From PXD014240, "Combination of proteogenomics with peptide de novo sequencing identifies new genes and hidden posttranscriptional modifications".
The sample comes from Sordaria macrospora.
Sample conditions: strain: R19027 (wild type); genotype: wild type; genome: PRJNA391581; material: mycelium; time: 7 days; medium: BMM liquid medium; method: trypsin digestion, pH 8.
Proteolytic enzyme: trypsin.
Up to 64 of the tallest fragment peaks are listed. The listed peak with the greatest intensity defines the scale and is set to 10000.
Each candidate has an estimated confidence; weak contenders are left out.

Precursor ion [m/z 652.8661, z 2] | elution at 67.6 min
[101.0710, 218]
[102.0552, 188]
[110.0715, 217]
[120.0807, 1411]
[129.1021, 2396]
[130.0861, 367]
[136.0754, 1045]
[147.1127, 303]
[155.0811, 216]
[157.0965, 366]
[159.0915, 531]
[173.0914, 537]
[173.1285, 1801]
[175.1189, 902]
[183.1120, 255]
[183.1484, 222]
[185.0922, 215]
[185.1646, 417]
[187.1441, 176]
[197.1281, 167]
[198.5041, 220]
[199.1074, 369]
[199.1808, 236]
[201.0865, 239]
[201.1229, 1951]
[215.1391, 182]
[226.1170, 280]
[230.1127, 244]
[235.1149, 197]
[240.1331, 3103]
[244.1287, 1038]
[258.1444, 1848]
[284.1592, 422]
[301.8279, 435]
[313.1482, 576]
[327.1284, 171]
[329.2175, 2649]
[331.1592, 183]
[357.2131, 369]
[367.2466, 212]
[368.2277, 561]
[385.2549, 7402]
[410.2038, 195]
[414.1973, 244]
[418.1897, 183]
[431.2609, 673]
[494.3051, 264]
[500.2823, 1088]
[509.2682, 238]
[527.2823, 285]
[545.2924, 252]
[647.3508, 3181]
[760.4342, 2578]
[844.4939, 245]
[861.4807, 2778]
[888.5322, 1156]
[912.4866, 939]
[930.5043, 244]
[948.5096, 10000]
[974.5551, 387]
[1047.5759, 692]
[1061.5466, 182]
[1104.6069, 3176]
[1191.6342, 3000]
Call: ISGVSTLFDPIR, confident, 99%
Elemental formula: C59H97N15O18; Calculated mass: 1303.7136 Da; Matched intensity: 82%; Bond coverage: 10 of 11; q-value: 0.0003; Taxon: Sordaria macrospora; Termini: one end was not made by the enzyme
Peak assignments:
* 120.0807 = immonium F
* 129.1021 = int. GV-CO
* 157.0965 = int. GV
* 173.1285 = a2
* 175.1189 = y1
* 183.1120 = b2-H2O
* 187.1441 = int. TL-CO
* 197.1281 = int. TL-H2O
* 201.1229 = b2
* 215.1391 = int. TL
* 226.1170 = int. SGV-H2O
* 240.1331 = b3-H2O
* 244.1287 = int. SGV
* 258.1444 = b3
* 329.2175 = a4
* 331.1592 = int. SGVS
* 357.2131 = b4
* 367.2466 = y3-H2O
* 368.2277 = y3-NH3
* 385.2549 = y3
* 500.2823 = y4
* 527.2823 = b6-H2O
* 545.2924 = b6
* 647.3508 = y5
* 760.4342 = y6
* 861.4807 = y7
* 930.5043 = y8-H2O
* 948.5096 = y8
* 1047.5759 = y9
* 1104.6069 = y10
* 1191.6342 = y11